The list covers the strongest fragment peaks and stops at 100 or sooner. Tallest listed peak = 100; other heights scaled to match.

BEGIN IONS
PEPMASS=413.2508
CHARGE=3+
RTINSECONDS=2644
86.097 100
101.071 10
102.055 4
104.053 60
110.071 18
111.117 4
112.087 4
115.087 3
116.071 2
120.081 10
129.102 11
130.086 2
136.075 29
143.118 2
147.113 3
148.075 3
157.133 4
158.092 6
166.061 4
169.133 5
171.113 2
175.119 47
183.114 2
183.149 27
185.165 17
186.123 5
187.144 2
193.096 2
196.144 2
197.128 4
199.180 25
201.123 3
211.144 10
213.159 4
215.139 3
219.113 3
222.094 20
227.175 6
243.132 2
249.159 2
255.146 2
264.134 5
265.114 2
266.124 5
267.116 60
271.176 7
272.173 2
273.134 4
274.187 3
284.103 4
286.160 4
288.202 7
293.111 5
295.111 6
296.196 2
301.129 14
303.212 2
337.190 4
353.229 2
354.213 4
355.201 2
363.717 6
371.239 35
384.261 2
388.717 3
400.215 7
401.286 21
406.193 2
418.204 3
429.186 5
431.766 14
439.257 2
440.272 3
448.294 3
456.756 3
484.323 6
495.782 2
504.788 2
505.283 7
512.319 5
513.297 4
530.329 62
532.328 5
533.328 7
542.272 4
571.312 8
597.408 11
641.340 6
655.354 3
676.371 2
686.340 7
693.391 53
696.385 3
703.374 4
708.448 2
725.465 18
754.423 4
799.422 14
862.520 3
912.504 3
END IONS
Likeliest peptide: VLYHQLIPVR, near certain
Elemental formula: C59H96N16O13; Theoretical neutral mass: 1236.7343 Da; Matched intensity: 37%; Bonds covered: 8 of 9; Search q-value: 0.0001
Fragment assignments:
- y1 +R, 175.119
- y2 +V, 274.187
- y3 +P, 371.239
- y3^2, 186.123
- y4 +I, 484.323
- y5 +L, 597.408
- y6 +Q, 725.465
- y7 +H, 862.520
- y7^2, 431.766
- y8^2 +Y, 513.297
- b2 +VL, 213.159
- b5 +YHQ, 641.340
- b6 +L, 754.423
- y1-NH3, 158.092
- y3-H2O, 353.229
- y3-NH3, 354.213
- y8-NH3^2, 504.788
- a2, 185.165
- internal-YHQ, 429.186
- internal-LYHQ, 542.272
- imm(L/I), 86.097
- imm(Q), 101.071
- imm(H), 110.071
- imm(R-NH3), 112.087
- imm(Y), 136.075

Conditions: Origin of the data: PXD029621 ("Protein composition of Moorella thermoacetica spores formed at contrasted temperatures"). Source organism: Moorella thermoacetica ATCC 39073. Proteolysis: trypsin. Fragmentation was carried out by HCD, with Exactive Plus as the instrument.